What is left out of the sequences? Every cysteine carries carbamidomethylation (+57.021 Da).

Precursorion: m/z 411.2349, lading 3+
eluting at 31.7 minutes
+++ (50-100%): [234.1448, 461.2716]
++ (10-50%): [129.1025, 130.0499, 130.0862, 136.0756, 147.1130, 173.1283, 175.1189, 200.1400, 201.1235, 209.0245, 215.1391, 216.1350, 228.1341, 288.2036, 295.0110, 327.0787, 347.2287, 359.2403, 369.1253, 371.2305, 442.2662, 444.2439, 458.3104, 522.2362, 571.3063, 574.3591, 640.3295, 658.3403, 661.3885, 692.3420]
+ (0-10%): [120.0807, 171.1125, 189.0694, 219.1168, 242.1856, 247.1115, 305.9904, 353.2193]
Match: KLEAESLNISK, almost certain, 99%
Formula: C53H94N14O19 | Precursor mass error: +0.7 ppm | Matched intensity: 65% | Backbone bonds with an ion: 9 of 10 | Source protein: Nck-associated protein 5-like (NCKAP5L, Q9HCH0) | Residues: 960-970 | Taxon: Homo sapiens | Precursor neutral mass: 1230.683 Da
Fragment ions:
m/z 129.1025: y1-18
m/z 130.0862: y1-17
m/z 147.1130: y1
m/z 173.1283: int SL-28
m/z 200.1400: int LN-28
m/z 201.1235: int SL
m/z 216.1350: y2-18
m/z 228.1341: int LN
m/z 234.1448: y2
m/z 242.1856: b2
m/z 347.2287: y3
m/z 353.2193: b3-18
m/z 371.2305: b3
m/z 442.2662: b4
m/z 444.2439: y4-17
m/z 461.2716: y4
m/z 571.3063: b5
m/z 574.3591: y5
m/z 640.3295: b6-18
m/z 658.3403: b6
m/z 661.3885: y6

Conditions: Sample organism: Homo sapiens. Proteins were digested with trypsin. The spectra were recorded with HCD fragmentation.